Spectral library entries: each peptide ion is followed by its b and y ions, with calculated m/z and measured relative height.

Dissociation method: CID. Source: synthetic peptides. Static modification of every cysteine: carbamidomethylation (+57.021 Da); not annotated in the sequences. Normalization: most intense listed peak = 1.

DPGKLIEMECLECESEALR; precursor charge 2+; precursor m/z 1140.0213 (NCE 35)
359.2401/0.007 (y3+) | 398.2034/0.004 (b4+) | 488.2827/0.006 (y4+) | 507.2522/0.001 (b9++) | 511.2875/0.006 (b5+) | 553.7610/0.001 (y9++)
575.3148/0.019 (y5+) | 624.3715/0.016 (b6+) | 698.2976/0.001 (y11++) | 704.3574/0.010 (y6+) | 708.3309/0.003 (b12++) | 753.4141/0.015 (b7+)
788.3462/0.001 (b13++) | 828.3391/0.002 (y13++) | 852.8675/0.002 (b14++) | 864.3880/0.048 (y7+) | 884.4546/0.012 (b8+) | 884.8812/0.012 (y14++)
941.4232/0.003 (y15++) | 960.9048/0.001 (b16++) | 993.4306/0.042 (y8+) | 996.4234/0.006 (b17++) | 1005.4706/0.036 (y16++) | 1013.4972/0.016 (b9+)
1033.9814/0.111 (y17++) | 1052.9655/0.003 (b18++) | 1082.5078/1.000 (y18++) | 1106.5146/0.024 (y9+) | 1173.5278/0.007 (b10+) | 1266.5453/0.052 (y10+)
1286.6119/0.014 (b11+) | 1395.5879/0.044 (y11+) | 1415.6545/0.015 (b12+) | 1526.6284/0.054 (y12+) | 1575.6852/0.005 (b13+) | 1655.6710/0.060 (y13+)
1704.7278/0.008 (b14+) | 1768.7550/0.027 (y14+) | 1791.7598/0.003 (b15+) | 1881.8391/0.023 (y15+) | 1920.8024/0.006 (b16+) | 1991.8395/0.003 (b17+)

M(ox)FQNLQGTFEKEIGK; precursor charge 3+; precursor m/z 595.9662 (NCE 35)
204.1343/0.040 (y2+) | 287.6816/0.034 (y5++) | 295.1111/0.116 (b2+) | 317.2183/0.089 (y3+) | 352.2029/0.007 (y6++) | 423.1697/0.117 (b3+)
425.7371/0.052 (y7++) | 446.2609/0.061 (y4+) | 476.2609/0.090 (y8++) | 504.7717/0.252 (y9++) | 537.2126/0.095 (b4+) | 568.8010/0.600 (y10++)
625.3430/0.290 (y11++) | 650.2966/0.081 (b5+) | 670.8188/0.034 (b11++) | 682.3644/0.762 (y12++) | 703.3985/0.082 (y6+) | 735.3401/0.099 (b12++)
746.3937/1.000 (y13++) | 778.3552/0.051 (b6+) | 791.8821/0.019 (b13++) | 819.9279/0.400 (y14++) | 820.3929/0.400 (b14++) | 835.3767/0.025 (b7+)
850.4669/0.090 (y7+) | 936.4244/0.008 (b8+) | 951.5146/0.022 (y8+) | 1008.5360/0.068 (y9+) | 1083.4928/0.002 (b9+) | 1136.5946/0.009 (y10+)
1212.5354/0.004 (b10+) | 1491.7802/0.002 (y13+)

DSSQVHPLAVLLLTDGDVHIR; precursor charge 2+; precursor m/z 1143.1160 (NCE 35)
418.1569/0.014 (b4+) | 425.2619/0.032 (y3+) | 517.2253/0.042 (b5+) | 524.3303/0.274 (y4+) | 574.3090/0.002 (b11++) | 626.3564/0.096 (y11++)
639.3573/0.014 (y5+) | 654.2842/0.276 (b6+) | 675.8906/0.001 (y12++) | 696.3787/0.446 (y6+) | 711.4092/0.002 (y13++) | 751.3369/0.029 (b7+)
795.4303/0.002 (b15++) | 811.4057/0.076 (y7+) | 816.4776/0.042 (y15++) | 864.4210/0.063 (b8+) | 881.4545/0.007 (b17++) | 885.0071/0.120 (y16++)
912.4534/0.215 (y8+) | 934.5413/0.021 (y17++) | 935.4581/0.132 (b9+) | 998.5706/0.023 (y18++) | 999.5182/0.024 (b19++) | 1025.5375/0.215 (y9+)
1034.5265/0.207 (b10+) | 1042.0865/0.066 (y19++) | 1056.0602/0.035 (b20++) | 1085.6025/0.504 (y20++) | 1138.6215/0.001 (y10+) | 1147.6106/0.033 (b11+)
1251.7056/0.276 (y11+) | 1260.6947/0.153 (b12+) | 1350.7739/0.201 (y12+) | 1373.7787/0.163 (b13+) | 1421.8110/0.164 (y13+) | 1474.8264/0.051 (b14+)
1534.8951/0.064 (y14+) | 1589.8534/0.253 (b15+) | 1631.9479/1.000 (y15+) | 1646.8748/0.016 (b16+) | 1761.9017/0.106 (b17+) | 1769.0068/0.133 (y16+)
1860.9702/0.027 (b18+) | 1868.0752/0.008 (y17+) | 1996.1338/0.001 (y18+) | 1998.0291/0.010 (b19+)

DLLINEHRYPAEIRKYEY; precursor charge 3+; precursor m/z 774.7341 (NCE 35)
229.1183/0.036 (b2+) | 311.1237/0.004 (y2+) | 342.2024/0.087 (b3+) | 418.2191/0.001 (b7++) | 436.2372/0.029 (y6++) | 455.2864/0.022 (b4+)
474.1871/0.004 (y3+) | 496.2696/0.053 (b8++) | 536.2771/0.006 (y8++) | 569.3293/0.018 (b5+) | 577.8013/0.079 (b9++) | 584.8035/0.049 (y9++)
602.2820/0.023 (y4+) | 626.3276/0.024 (b10++) | 661.8462/0.068 (b11++) | 666.3351/0.044 (y10++) | 726.3675/0.072 (b12++) | 744.3857/0.161 (y11++)
758.3832/0.026 (y5+) | 782.9095/0.006 (b13++) | 812.9152/0.443 (y12++) | 835.4308/0.036 (b7+) | 860.9601/0.022 (b14++) | 871.4672/0.089 (y6+)
877.4365/0.156 (y13++) | 925.0076/0.089 (b15++) | 934.4579/1.000 (y14++) | 990.9999/0.840 (y15++) | 991.5320/0.840 (b8+) | 1000.5098/0.026 (y7+)
1006.5392/0.047 (b16++) | 1047.5420/0.448 (y16++) | 1071.0605/0.041 (b17++) | 1071.5470/0.073 (y8+) | 1104.0840/0.003 (y17++) | 1154.5953/0.043 (b9+)
1168.5997/0.110 (y9+) | 1251.6481/0.001 (b10+) | 1322.6852/0.001 (b11+) | 1331.6631/0.027 (y10+) | 1451.7278/0.008 (b12+) | 1487.7642/0.001 (y11+)
1564.8118/0.001 (b13+)

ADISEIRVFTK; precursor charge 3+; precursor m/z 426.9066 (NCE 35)
147.1128/0.001 (y1+) | 187.0713/0.180 (b2+) | 198.1181/0.001 (y3++) | 247.6523/0.001 (y4++) | 248.1605/0.002 (y2+) | 300.1554/0.053 (b3+)
325.7029/0.014 (y5++) | 382.2449/0.139 (y6++) | 387.1874/0.012 (b4+) | 393.2112/0.007 (b7++) | 395.2289/0.004 (y3+) | 442.7455/0.001 (b8++)
446.7662/0.207 (y7++) | 490.2822/1.000 (y8++) | 494.2973/0.009 (y4+) | 516.2300/0.012 (b5+) | 516.2797/0.012 (b9++) | 566.8035/0.002 (b10++)
604.3377/0.383 (y10++) | 629.3141/0.001 (b6+) | 650.3984/0.001 (y5+) | 763.4825/0.001 (y6+) | 785.4152/0.001 (b7+) | 884.4836/0.001 (b8+)
892.5251/0.001 (y7+) | 979.5571/0.001 (y8+) | 1031.5520/0.001 (b9+)

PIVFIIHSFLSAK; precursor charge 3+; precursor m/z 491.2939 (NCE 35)
147.1128/0.010 (y1+) | 211.1441/0.099 (b2+) | 218.1499/0.007 (y2+) | 283.1708/0.008 (y5++) | 305.1819/0.026 (y3+) | 310.2125/0.034 (b3+)
326.6869/0.017 (y6++) | 395.2163/0.109 (y7++) | 410.7576/0.098 (b7++) | 418.2660/0.040 (y4+) | 451.7584/0.067 (y8++) | 454.2737/0.071 (b8++)
457.2809/0.053 (b4+) | 508.3004/0.057 (y9++) | 527.8079/0.016 (b9++) | 565.3344/0.036 (y5+) | 570.3650/0.067 (b5+) | 581.8346/0.210 (y10++)
584.3499/0.021 (b10++) | 627.8659/0.021 (b11++) | 631.3688/1.000 (y11++) | 652.3665/0.131 (y6+) | 663.3845/0.028 (b12++) | 683.4490/0.034 (b6+)
687.9108/0.192 (y12++) | 789.4254/0.075 (y7+) | 820.5080/0.006 (b7+) | 902.5094/0.022 (y8+) | 907.5400/0.001 (b8+) | 1015.5935/0.013 (y9+)
1054.6084/0.002 (b9+) | 1162.6619/0.004 (y10+) | 1167.6925/0.002 (b10+)

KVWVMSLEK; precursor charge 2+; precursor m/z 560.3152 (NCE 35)
228.1707/0.067 (b2+) | 257.1628/0.001 (b4++) | 276.1554/0.020 (y2+) | 304.1596/0.001 (y5++) | 322.6831/0.001 (b5++) | 366.1991/0.002 (b6++)
389.2395/0.017 (y3+) | 414.2500/0.041 (b3+) | 422.7411/0.003 (b7++) | 446.7335/0.009 (y7++) | 476.2715/0.084 (y4+) | 487.2624/0.003 (b8++)
496.2677/0.031 (y8++) | 513.3184/0.058 (b4+) | 607.3120/0.178 (y5+) | 644.3589/0.040 (b5+) | 706.3804/0.227 (y6+) | 731.3909/0.016 (b6+)
844.4750/0.049 (b7+) | 892.4597/1.000 (y7+) | 973.5176/0.120 (b8+) | 991.5281/0.599 (y8+)

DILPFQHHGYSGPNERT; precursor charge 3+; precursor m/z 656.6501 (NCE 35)
203.1082/0.001 (y3++) | 229.1183/0.089 (b2+) | 260.1297/0.001 (y4++) | 276.1666/0.007 (y2+) | 308.6561/0.005 (y5++) | 337.1668/0.003 (y6++)
342.2024/0.040 (b3+) | 380.6828/0.007 (y7++) | 405.2092/0.002 (y3+) | 426.2242/0.001 (b7++) | 439.2551/0.005 (b4+) | 462.2145/0.001 (y8++)
490.7253/0.007 (y9++) | 494.7536/0.006 (b8++) | 519.2521/0.003 (y4+) | 523.2643/0.010 (b9++) | 559.2547/0.027 (y10++) | 586.3235/0.003 (b5+)
604.7960/0.022 (b10++) | 616.3049/0.018 (y5+) | 627.7842/0.019 (y11++) | 648.3120/0.015 (b11++) | 673.3264/0.028 (y6+) | 676.8228/0.008 (b12++)
691.8134/0.025 (y12++) | 714.3821/0.004 (b6+) | 725.3491/0.002 (b13++) | 760.3584/0.053 (y7+) | 765.3477/0.070 (y13++) | 813.8740/1.000 (y14++)
846.8919/0.017 (b15++) | 851.4410/0.006 (b7+) | 870.4161/0.361 (y15++) | 923.4218/0.014 (y8+) | 980.4432/0.031 (y9+) | 988.4999/0.005 (b8+)
1045.5214/0.001 (b9+) | 1117.5021/0.013 (y10+) | 1208.5847/0.001 (b10+) | 1254.5610/0.005 (y11+) | 1352.6382/0.002 (b12+) | 1382.6196/0.001 (y12+)

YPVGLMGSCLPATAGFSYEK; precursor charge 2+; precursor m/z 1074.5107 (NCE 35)
360.1918/0.109 (b3+) | 417.2133/0.140 (b4+) | 439.2187/0.135 (y3+) | 526.2507/0.654 (y4+) | 530.2973/0.243 (b5+) | 592.3033/0.013 (y11++)
661.3378/0.423 (b6+) | 672.3187/0.041 (y12++) | 673.3192/0.264 (y5+) | 715.8347/0.057 (y13++) | 718.3593/0.187 (b7+) | 730.3406/0.975 (y6+)
744.3454/0.064 (y14++) | 801.3777/0.710 (y7+) | 805.3913/0.097 (b8+) | 866.4077/0.071 (y16++) | 894.9184/0.096 (y17++) | 902.4254/0.794 (y8+)
944.4526/0.232 (y18++) | 965.4219/0.273 (b9+) | 973.4625/0.182 (y9+) | 992.9790/0.075 (y19++) | 1070.5153/0.004 (y10+) | 1078.5060/0.120 (b10+)
1175.5587/0.090 (b11+) | 1183.5994/0.507 (y11+) | 1246.5958/0.296 (b12+) | 1343.6300/0.369 (y12+) | 1347.6436/0.138 (b13+) | 1418.6807/0.158 (b14+)
1430.6620/0.381 (y13+) | 1475.7021/0.046 (b15+) | 1487.6835/1.000 (y14+) | 1618.7240/0.377 (y15+) | 1622.7705/0.089 (b16+) | 1709.8026/0.023 (b17+)
1731.8081/0.065 (y16+) | 1788.8295/0.151 (y17+) | 1872.8658/0.008 (b18+) | 1984.9507/0.066 (y19+)

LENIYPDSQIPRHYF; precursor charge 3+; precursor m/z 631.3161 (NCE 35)
243.1339/0.070 (b2+) | 329.1496/0.022 (y2+) | 357.1768/0.086 (b3+) | 360.1848/0.007 (y5++) | 466.2085/0.022 (y3+) | 470.2609/0.082 (b4+)
524.2722/0.102 (y8++) | 581.7856/0.063 (y9++) | 622.3096/0.126 (y4+) | 711.8437/0.505 (y11++) | 713.8699/0.017 (b12++) | 719.3624/0.113 (y5+)
730.3770/0.011 (b6+) | 768.3857/0.211 (y12++) | 782.3994/0.031 (b13++) | 825.4072/1.000 (y13++) | 832.4464/0.030 (y6+) | 845.4039/0.018 (b7+)
863.9310/0.162 (b14++) | 889.9285/0.095 (y14++) | 932.4360/0.014 (b8+) | 960.5050/0.004 (y7+) | 1047.5370/0.014 (y8+) | 1060.4945/0.005 (b9+)
1162.5640/0.003 (y9+) | 1173.5786/0.001 (b10+) | 1259.6167/0.009 (y10+) | 1422.6801/0.001 (y11+)